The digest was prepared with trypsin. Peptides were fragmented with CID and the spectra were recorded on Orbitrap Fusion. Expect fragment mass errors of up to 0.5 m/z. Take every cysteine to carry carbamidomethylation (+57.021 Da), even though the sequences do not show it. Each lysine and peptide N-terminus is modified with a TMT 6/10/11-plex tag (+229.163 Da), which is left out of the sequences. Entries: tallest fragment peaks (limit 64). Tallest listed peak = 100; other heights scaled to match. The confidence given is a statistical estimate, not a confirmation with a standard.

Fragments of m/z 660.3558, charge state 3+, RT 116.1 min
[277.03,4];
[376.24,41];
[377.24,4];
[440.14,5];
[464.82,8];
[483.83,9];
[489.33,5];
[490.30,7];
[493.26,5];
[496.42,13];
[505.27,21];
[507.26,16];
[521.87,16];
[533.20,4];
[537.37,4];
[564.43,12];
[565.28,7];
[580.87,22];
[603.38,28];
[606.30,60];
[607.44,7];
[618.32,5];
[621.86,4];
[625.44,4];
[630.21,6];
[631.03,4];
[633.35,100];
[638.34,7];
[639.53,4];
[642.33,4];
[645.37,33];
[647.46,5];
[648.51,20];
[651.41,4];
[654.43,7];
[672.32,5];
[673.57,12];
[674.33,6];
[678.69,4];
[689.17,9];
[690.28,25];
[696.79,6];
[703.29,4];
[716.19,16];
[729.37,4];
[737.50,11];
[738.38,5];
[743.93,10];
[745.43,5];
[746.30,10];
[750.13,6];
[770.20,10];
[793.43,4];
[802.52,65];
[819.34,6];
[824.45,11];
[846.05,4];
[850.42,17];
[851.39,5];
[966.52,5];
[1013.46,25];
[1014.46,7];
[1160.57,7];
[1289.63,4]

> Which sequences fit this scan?
SGYSLLYFEGQEK
P(correct): 99%
Competing matches: nothing close

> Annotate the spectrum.
376.24,y1
377.24,y1 isotope
483.83,y6 2+
505.27,y2
507.26,b7 2+
537.37,b3
580.87,b8 2+
606.30,b4-H2O
607.44,b4-H2O isotope
621.86,y8 2+
633.35,y3
645.37,b9 2+
672.32,y4-H2O
690.28,y4
737.50,b5
738.38,b5 isotope
793.43,b12-H2O 2+
802.52,b12 2+
819.34,y5
850.42,b6
851.39,b6 isotope
966.52,y6
1013.46,b7
1014.46,b7 isotope
1160.57,b8
1289.63,b9

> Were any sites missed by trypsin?
Count: 0.

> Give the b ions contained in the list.
b3, b5, b6, b7, b8, b9 and b12.

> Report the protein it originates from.
Collagen alpha-2(IV) chain (COL4A2, P08572), residues 1513 to 1525.